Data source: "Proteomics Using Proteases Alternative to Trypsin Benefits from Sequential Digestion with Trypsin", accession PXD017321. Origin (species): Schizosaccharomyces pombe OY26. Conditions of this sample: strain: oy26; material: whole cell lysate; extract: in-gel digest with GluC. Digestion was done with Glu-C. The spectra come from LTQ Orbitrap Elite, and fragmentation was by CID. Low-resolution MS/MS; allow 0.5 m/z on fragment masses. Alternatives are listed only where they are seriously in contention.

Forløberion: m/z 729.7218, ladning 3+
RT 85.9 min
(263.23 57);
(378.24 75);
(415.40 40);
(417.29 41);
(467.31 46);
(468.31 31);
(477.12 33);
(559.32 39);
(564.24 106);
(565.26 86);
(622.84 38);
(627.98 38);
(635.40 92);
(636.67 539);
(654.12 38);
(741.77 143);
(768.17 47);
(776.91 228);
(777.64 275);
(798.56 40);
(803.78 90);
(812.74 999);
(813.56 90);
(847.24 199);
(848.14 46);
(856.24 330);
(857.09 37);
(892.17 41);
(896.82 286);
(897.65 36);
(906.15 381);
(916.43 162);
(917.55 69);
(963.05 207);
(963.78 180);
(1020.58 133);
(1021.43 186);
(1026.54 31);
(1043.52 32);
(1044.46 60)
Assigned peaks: 263.23 [y2+] | 378.24 [y3+] | 564.24 [y5+] | 635.40 [y6+] | 636.67 [b12++] | 741.77 [b14++] | 768.17 [b15-H2O++] | 776.91 [b15++] | 803.78 [b16-H2O++] | 812.74 [b16++] | 847.24 [b17-H2O++] | 856.24 [b17++] | 896.82 [b18-H2O++] | 916.43 [y9+] | 917.55 [y9+ 13C] | 963.05 [b19++] | 1020.58 [b20++]
Best candidate: VKSTTVTRLDGLPLAASVDDE - high
Modified residues: none
Molecular formula: C93H159N25O35
Mass error: +0.2 ppm
Intensity explained: 67%
Backbone bonds with an ion: 8 of 20
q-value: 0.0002
Source protein: Protein transport protein sec22 (sec22, Q9Y7L0)
Taxon: Schizosaccharomyces pombe